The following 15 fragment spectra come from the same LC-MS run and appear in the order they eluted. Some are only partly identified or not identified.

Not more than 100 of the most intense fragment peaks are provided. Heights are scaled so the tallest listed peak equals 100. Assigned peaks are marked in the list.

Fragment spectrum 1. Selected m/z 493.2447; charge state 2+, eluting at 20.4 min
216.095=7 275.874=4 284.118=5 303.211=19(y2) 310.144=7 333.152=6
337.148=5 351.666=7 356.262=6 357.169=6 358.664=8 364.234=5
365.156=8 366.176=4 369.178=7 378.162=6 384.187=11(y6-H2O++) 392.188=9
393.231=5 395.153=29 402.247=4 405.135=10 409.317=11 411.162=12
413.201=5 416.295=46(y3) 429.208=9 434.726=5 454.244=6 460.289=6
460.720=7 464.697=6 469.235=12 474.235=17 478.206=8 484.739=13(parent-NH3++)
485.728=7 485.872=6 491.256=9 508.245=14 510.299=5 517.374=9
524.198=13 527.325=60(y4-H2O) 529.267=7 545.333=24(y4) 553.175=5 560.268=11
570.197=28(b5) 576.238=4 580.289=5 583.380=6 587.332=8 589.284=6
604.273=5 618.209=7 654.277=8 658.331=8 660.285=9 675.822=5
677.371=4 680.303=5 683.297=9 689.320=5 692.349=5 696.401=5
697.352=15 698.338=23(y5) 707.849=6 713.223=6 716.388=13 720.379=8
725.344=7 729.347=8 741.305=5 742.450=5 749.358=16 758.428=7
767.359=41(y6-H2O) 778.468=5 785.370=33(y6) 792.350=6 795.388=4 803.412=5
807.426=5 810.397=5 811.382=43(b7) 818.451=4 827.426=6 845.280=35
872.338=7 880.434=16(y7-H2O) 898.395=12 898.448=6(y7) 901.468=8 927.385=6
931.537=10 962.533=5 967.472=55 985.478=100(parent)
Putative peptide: SLSEEIKR with an aluminium ion in place of three protons (+23.958 Da); the site is not settled
Estimated probability: 90%

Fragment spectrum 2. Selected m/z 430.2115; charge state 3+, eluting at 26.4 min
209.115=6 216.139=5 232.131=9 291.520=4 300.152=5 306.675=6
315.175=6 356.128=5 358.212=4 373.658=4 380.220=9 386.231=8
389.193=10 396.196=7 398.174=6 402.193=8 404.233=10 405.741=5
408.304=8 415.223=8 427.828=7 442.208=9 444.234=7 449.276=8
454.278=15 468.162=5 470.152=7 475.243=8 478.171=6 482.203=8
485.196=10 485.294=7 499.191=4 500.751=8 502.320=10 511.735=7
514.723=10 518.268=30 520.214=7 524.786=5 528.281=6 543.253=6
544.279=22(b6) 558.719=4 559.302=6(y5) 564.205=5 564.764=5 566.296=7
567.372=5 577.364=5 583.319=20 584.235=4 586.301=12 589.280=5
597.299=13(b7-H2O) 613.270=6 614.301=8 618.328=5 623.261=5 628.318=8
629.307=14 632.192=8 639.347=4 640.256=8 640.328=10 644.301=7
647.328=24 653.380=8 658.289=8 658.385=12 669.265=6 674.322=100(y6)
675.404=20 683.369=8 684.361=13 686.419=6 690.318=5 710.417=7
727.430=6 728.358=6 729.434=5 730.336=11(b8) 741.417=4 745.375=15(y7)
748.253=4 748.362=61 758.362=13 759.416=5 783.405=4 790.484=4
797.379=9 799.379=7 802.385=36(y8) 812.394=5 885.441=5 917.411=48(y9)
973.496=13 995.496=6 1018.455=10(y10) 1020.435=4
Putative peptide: KAATDGADT[Dehydrated]PFGR
Estimated probability: 80%
Close rivals: other 20%

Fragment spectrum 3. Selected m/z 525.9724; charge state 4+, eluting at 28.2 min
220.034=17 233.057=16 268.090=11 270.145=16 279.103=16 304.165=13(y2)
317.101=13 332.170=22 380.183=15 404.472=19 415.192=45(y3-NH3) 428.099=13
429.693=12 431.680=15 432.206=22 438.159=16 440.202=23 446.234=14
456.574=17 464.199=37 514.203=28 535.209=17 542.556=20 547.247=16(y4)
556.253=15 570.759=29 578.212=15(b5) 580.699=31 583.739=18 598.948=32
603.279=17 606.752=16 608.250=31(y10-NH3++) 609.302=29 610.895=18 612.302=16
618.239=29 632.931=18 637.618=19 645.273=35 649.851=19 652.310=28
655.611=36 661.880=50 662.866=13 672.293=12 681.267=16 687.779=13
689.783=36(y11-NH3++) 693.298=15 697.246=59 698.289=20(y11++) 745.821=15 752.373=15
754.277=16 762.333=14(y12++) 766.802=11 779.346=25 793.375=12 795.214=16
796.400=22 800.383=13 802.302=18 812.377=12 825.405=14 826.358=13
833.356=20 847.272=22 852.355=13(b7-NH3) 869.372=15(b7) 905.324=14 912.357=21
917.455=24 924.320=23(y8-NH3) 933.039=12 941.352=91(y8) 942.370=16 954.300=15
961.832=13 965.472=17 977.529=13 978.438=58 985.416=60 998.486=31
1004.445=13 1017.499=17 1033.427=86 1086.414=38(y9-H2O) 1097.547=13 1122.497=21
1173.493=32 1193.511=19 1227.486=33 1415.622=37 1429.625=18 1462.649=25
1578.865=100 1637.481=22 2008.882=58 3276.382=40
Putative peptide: M[Oxidation]DVTDKYKYPEGSDQER, carrying an aluminium ion in place of three protons (+23.958 Da) at an undetermined site
Estimated probability: 40%
Close rivals: other 60%

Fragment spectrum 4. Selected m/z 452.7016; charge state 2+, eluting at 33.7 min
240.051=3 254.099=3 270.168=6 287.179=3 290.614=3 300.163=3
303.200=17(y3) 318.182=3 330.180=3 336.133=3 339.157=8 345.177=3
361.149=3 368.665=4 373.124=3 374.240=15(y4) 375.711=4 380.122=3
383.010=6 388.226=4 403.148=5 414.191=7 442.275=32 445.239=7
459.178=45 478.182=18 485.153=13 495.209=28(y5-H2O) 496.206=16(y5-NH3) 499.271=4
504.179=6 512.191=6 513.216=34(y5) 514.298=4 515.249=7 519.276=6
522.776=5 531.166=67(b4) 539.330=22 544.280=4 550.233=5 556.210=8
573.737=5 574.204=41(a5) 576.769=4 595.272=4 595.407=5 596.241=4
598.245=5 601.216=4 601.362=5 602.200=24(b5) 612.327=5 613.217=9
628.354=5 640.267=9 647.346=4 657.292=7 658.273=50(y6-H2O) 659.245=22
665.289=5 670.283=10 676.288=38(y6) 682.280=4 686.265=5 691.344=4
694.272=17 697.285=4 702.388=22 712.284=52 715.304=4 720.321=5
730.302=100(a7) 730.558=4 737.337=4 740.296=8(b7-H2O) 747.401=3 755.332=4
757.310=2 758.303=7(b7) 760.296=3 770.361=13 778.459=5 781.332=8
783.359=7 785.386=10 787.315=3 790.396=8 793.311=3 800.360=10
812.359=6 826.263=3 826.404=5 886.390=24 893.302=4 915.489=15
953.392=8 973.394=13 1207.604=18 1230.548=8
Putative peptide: DLYDAGVK and an aluminium ion in place of three protons (+23.958 Da), position not fixed by the fragments
Estimated probability: 90%

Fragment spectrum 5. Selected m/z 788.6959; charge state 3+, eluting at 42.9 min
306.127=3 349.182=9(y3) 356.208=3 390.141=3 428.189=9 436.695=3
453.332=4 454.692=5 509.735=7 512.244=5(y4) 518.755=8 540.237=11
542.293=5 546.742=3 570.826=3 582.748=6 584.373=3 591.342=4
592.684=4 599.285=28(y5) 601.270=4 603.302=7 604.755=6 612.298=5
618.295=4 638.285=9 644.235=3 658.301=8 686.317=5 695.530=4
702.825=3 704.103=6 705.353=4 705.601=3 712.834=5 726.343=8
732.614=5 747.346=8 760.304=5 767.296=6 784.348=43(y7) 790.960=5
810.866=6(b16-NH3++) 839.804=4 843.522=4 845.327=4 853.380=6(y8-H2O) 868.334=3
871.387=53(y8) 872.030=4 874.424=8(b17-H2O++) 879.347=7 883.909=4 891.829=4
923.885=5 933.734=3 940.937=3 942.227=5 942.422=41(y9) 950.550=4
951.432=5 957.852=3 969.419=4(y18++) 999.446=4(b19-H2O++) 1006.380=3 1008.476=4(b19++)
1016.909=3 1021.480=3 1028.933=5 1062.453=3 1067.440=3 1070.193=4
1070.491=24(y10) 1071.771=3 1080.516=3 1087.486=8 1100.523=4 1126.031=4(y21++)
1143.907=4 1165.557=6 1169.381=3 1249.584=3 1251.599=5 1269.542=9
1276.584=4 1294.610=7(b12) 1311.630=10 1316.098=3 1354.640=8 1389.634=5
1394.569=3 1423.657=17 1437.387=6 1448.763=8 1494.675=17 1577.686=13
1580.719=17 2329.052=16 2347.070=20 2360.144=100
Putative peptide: LLE[Methyl]GEDAHLSSQQASGQSYSSR
Estimated probability: 25%
Close rivals: LLEGE[Methyl]DAHLSSQQASGQSYSSR 5%; other 70%
The site of the modification is ambiguous.

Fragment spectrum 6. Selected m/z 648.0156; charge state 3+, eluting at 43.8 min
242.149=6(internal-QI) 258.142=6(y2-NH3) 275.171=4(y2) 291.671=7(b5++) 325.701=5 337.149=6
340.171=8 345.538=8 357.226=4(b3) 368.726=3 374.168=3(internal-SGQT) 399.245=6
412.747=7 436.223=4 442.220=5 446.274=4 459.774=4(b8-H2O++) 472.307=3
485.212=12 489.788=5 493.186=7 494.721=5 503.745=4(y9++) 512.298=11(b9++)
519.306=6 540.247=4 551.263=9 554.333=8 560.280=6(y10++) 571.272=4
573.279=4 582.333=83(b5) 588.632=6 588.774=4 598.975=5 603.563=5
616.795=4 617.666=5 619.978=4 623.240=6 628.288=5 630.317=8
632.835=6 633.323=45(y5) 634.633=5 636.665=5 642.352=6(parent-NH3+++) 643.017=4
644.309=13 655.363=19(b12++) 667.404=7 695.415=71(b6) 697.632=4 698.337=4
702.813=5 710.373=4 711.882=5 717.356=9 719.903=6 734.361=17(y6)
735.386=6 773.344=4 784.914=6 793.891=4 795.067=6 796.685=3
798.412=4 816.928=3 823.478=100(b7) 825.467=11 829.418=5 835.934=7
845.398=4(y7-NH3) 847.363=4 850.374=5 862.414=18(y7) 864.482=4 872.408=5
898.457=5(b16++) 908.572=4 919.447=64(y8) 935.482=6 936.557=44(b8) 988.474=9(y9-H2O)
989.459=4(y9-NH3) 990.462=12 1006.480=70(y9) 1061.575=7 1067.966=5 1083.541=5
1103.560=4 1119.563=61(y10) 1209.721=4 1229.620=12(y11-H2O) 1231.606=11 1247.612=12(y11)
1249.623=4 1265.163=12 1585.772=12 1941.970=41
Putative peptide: RISPQIQLSGQTEQTQK
Estimated probability: 99%

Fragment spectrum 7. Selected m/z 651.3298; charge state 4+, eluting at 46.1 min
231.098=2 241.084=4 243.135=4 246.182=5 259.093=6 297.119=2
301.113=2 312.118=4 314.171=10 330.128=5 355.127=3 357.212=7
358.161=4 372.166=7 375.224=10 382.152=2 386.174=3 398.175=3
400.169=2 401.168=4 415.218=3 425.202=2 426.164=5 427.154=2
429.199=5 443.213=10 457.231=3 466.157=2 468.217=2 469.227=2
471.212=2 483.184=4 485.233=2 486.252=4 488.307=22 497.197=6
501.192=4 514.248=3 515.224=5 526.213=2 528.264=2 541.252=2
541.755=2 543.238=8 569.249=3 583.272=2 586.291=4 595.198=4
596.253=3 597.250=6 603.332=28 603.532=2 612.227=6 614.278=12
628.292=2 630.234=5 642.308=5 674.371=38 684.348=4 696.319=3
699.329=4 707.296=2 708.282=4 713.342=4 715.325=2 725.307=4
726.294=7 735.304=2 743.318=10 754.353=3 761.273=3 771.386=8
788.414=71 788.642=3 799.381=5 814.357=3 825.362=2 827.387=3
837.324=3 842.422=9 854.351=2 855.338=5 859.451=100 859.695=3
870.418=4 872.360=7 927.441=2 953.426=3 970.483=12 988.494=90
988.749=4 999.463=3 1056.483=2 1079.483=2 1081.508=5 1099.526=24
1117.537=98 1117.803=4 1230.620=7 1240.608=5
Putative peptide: no peptide assigned

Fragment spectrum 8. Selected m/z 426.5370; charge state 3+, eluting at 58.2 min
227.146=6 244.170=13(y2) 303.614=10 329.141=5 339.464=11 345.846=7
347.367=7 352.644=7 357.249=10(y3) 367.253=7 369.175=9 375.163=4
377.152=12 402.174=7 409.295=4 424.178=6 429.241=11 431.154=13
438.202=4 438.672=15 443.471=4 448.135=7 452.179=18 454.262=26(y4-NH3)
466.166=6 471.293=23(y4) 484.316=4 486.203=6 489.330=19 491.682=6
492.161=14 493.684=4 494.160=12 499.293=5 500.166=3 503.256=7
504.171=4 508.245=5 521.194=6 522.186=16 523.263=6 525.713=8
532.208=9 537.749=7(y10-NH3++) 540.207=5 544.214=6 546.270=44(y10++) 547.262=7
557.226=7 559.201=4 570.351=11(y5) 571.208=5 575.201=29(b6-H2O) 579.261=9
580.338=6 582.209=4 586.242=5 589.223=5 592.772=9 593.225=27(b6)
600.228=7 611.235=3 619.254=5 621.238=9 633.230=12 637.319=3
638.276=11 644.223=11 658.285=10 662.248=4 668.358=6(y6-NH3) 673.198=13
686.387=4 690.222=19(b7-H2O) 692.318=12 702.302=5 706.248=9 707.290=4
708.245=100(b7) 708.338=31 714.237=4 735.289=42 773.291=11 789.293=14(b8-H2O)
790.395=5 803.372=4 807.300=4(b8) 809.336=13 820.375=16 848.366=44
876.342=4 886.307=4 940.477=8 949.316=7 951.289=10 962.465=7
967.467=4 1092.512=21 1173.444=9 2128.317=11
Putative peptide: GEGPEVDVNLPK + an aluminium ion in place of three protons (+23.958 Da) (site open)
Estimated probability: 90%

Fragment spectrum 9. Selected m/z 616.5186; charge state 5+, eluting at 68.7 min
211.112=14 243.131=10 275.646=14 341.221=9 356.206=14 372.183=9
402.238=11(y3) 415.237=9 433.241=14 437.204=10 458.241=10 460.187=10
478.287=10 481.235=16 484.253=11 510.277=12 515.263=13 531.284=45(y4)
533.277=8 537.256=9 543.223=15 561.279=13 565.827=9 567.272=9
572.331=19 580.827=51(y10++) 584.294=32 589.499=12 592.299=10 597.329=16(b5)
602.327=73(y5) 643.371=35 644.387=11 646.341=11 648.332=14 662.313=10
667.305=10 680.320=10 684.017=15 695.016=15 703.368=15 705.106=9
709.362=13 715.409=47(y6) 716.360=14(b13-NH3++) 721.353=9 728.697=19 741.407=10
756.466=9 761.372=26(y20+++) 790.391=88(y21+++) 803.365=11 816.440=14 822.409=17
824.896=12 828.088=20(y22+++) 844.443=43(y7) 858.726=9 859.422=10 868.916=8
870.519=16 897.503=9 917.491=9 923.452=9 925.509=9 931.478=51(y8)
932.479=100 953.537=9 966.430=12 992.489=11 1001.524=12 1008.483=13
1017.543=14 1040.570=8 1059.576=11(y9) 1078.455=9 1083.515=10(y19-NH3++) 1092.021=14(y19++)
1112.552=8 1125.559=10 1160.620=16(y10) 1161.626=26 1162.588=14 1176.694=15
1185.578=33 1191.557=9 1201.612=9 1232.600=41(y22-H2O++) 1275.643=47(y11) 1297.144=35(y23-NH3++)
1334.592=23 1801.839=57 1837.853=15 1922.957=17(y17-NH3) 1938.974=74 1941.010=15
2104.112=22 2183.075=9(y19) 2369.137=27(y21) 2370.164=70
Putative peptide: VQQLQISVDQHGDNLKN[Deamidated]TKSEIAELNR
Estimated probability: 95%

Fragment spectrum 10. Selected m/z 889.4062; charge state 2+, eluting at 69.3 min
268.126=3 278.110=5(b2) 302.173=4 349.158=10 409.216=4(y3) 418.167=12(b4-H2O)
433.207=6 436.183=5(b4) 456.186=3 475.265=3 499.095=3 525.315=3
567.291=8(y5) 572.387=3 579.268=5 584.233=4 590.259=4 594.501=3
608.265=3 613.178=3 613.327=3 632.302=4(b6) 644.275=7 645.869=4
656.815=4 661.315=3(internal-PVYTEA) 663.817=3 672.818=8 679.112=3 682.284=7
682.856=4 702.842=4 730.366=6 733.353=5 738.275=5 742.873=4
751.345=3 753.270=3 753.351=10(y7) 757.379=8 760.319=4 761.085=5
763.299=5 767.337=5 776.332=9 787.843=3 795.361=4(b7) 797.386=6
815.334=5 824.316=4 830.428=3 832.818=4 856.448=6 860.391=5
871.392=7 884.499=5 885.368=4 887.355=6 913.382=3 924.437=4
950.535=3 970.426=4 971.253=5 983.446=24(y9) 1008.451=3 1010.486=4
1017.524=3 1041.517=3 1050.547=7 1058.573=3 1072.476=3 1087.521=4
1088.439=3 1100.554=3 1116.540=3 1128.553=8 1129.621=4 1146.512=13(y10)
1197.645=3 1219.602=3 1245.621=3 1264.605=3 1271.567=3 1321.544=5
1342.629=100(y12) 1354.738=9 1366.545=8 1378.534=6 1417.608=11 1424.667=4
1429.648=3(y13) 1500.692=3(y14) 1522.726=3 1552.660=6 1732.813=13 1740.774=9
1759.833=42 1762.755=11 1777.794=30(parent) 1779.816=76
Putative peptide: SW[Trp->Kynurenin]ASPVYTEADGTFSR
Estimated probability: 90%

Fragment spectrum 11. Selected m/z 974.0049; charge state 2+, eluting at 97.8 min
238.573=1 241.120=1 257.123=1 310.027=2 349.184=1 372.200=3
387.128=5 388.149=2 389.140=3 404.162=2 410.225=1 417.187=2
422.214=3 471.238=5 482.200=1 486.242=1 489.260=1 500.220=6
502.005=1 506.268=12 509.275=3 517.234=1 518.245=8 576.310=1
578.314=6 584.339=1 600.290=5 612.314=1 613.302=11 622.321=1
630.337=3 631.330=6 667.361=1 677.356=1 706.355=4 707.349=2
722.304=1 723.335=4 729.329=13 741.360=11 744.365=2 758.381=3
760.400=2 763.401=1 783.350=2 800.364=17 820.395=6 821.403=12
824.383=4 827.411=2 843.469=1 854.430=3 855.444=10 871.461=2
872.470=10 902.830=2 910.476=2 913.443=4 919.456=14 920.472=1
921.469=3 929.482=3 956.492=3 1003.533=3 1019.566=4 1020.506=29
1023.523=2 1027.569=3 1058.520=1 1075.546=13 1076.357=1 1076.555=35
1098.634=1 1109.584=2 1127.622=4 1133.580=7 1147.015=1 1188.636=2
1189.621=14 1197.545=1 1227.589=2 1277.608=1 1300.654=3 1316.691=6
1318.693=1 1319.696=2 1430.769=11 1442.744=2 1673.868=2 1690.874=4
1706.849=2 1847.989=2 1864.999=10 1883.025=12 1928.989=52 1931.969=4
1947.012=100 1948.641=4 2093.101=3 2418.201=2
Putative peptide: unknown

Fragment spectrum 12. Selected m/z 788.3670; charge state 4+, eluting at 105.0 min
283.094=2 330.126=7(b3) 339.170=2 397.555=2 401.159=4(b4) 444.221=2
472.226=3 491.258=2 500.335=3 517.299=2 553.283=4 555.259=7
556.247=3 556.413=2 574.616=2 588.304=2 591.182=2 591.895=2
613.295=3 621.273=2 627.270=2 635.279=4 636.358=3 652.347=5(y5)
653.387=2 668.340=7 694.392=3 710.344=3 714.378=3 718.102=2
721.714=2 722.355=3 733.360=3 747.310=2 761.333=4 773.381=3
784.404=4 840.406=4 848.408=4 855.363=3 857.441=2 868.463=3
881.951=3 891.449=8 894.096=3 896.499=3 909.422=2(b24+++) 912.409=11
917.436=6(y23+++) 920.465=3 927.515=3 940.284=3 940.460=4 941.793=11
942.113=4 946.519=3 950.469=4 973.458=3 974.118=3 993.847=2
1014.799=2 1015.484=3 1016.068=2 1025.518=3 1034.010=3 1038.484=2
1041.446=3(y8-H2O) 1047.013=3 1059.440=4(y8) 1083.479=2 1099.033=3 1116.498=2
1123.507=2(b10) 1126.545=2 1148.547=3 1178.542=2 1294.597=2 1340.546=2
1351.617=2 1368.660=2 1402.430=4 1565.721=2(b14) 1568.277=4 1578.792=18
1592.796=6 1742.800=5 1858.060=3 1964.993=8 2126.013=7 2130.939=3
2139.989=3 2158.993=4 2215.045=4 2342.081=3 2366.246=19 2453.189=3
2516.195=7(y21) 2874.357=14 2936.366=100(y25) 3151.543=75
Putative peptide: DVDAAYM[Oxidation]NKVELEAKVDALM[Dioxidation]DEINFMK
Estimated probability: 20%
Close rivals: DVDAAYMNKVELEAKVDALM[Dioxidation]DEINFM[Oxidation]K 20%; other 60%
The site of the modification is ambiguous.

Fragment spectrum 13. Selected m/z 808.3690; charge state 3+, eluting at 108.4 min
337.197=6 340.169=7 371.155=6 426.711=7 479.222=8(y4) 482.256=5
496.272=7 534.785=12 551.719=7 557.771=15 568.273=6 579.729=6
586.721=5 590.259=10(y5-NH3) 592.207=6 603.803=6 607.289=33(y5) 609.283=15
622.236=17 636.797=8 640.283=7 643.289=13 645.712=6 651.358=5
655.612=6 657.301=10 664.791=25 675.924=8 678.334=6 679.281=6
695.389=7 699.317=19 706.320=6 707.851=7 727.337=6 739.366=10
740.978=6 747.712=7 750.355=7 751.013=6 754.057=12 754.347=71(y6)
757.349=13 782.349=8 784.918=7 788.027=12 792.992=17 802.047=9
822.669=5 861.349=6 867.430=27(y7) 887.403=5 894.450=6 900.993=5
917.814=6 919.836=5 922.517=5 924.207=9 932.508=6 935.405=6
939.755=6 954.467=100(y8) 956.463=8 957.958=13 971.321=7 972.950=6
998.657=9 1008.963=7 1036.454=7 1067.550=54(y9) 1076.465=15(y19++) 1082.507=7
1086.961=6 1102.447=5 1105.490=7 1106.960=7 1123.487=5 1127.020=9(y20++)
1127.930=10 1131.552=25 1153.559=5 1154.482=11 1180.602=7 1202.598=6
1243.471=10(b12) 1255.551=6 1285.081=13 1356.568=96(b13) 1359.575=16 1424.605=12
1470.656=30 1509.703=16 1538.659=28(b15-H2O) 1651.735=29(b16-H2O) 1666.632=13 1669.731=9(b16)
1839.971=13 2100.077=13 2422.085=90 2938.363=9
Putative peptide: AVTGYNDPETGNIISLFQAM[Oxidation]NK, carrying an aluminium ion in place of three protons (+23.958 Da) at an undetermined site
Estimated probability: 40%
Close rivals: other 60%

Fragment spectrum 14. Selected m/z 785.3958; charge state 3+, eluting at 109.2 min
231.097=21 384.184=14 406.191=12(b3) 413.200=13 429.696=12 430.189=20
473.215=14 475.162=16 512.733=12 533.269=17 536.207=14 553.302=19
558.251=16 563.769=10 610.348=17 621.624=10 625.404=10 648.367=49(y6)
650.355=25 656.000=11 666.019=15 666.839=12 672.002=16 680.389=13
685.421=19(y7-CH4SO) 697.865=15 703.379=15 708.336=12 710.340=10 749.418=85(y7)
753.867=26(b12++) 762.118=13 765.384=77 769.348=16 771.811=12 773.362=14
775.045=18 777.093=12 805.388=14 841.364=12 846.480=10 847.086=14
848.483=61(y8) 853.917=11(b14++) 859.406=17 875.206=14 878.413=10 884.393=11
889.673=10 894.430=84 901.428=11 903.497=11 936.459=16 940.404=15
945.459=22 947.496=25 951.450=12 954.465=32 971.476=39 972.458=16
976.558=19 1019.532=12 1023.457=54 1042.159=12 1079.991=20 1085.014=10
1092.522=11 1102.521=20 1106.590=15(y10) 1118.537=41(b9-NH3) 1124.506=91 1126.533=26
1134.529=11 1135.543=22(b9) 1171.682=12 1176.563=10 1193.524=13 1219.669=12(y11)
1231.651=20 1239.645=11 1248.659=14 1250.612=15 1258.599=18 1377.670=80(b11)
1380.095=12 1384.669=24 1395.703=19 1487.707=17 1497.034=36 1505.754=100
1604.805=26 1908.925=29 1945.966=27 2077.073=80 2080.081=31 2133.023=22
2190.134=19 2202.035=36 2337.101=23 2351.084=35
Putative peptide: YLEEERPFAIEQ[Deamidated]VTGM[Oxidation]LLAK
Estimated probability: 65%
Close rivals: other 35%

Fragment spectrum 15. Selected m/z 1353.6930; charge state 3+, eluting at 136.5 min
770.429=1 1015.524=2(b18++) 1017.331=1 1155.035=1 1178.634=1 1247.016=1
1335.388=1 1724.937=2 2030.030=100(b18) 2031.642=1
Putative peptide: GNDTFVTLDEILRLAQENEVDFILLGGDLFHENKPS
Estimated probability: 55%
Close rivals: WLM[Oxidation]GSQAFTATPSARPPPPIKHNMDIGTWDNKGPVPK 10%; other 35%
Another sequence also explains some of the peaks.

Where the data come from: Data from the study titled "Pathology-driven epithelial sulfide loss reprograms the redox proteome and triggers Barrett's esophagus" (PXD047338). In terms of species, the sample is from Homo sapiens. Conditions of this sample: material: esophageal biopsy. Digestion protease: trypsin. MS used: timsTOF Pro 2.